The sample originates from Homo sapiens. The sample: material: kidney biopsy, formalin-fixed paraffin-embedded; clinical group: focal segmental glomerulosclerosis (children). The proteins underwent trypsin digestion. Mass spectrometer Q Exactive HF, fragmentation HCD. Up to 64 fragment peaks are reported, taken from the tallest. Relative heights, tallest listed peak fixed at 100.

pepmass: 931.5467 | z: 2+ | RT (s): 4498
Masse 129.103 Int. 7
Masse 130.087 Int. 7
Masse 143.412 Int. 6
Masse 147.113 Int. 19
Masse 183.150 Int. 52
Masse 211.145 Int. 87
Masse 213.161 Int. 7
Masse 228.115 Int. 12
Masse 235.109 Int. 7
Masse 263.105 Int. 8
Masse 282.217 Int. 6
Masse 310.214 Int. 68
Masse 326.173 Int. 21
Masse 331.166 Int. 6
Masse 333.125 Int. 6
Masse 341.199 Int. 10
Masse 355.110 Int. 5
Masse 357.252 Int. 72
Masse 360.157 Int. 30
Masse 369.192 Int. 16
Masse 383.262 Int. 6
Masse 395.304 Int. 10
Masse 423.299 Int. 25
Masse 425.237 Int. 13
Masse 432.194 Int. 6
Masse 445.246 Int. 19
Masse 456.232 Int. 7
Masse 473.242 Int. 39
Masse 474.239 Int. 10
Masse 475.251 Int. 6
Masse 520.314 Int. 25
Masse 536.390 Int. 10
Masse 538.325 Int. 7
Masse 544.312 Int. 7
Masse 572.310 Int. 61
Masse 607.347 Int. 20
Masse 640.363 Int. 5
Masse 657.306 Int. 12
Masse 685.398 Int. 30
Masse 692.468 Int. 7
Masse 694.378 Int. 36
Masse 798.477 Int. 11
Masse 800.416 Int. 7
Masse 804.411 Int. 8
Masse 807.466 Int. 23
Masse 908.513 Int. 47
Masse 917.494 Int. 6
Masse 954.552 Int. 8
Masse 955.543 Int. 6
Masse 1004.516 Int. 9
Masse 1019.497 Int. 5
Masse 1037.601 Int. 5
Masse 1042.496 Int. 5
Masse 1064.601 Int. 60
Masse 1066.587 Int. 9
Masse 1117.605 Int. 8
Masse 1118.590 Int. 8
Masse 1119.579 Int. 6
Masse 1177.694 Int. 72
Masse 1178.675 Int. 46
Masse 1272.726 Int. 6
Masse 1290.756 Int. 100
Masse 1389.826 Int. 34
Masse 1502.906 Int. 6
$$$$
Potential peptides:
  FDPLVILK(+27.99)TLSSYPIK | 0.90
Modified residues: formylation on K8; Elemental formula: C90H144N18O24; Precursor neutral mass: 1861.079 Da; Stretches of unproven order: F1-D2, P14-I15
Fragment assignments: {"y(1)-18": 129.10, "y(1)-17": 130.09, "y(1)": 147.11, "internal-PL-28": 183.15, "internal-PL": 211.15, "internal-LV": 213.16, "a(2)": 235.11, "b(2)": 263.11, "internal-PLV": 310.21, "internal-DPL": 326.17, "y(3)": 357.25, "b(3)": 360.16, "internal-PLVI": 423.30, "a(4)": 445.25, "b(4)": 473.24, "y(4)": 520.31, "a(5)": 544.31, "b(5)": 572.31, "y(5)": 607.35, "b(6)": 685.40, "y(6)": 694.38, "b(7)": 798.48, "y(7)": 807.47, "y(8)": 908.51, "b(9)-18": 1037.60, "y(9)": 1064.60, "y(10)": 1177.69, "y(11)": 1290.76, "y(12)": 1389.83, "y(13)": 1502.91}